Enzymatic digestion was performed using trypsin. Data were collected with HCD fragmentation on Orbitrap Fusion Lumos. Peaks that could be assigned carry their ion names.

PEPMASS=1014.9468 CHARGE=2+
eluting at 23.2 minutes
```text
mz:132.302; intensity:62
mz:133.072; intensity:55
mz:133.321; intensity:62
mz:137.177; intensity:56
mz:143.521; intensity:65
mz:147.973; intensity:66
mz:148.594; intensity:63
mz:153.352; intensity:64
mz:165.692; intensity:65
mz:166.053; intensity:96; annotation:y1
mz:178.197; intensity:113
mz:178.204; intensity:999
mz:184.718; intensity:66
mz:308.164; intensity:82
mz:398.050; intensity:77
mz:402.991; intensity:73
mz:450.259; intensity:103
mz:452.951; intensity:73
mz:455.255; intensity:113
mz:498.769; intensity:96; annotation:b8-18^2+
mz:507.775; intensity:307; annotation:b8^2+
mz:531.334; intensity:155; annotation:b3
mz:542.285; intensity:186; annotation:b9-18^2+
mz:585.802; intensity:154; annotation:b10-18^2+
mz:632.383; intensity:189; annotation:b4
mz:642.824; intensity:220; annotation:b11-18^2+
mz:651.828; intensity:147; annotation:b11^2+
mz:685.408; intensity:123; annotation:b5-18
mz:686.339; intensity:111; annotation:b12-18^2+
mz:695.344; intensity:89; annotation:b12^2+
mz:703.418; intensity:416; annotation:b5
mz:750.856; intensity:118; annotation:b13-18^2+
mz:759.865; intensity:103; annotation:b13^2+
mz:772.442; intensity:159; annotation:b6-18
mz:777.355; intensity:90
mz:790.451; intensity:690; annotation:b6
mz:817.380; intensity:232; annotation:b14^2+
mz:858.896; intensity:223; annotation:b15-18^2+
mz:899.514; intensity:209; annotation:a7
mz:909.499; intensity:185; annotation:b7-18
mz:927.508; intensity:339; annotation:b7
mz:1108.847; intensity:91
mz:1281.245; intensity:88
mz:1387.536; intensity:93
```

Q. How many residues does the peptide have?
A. 17 amino acid residues.

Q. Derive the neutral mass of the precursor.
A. The value is 2027.879 Da, the product of (m/z − 1.00728) and 2.

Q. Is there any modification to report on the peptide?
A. Yes, the peptide is modified: a TMT 6/10/11-plex tag on the N-terminus and oxidation on M17.

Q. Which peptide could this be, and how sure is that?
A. (+229.16)-TLSTASHSSSNSEDTEM(+15.99), probability 99%

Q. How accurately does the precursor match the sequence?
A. The computed m/z is 1014.9469; the error is therefore -0.1 ppm.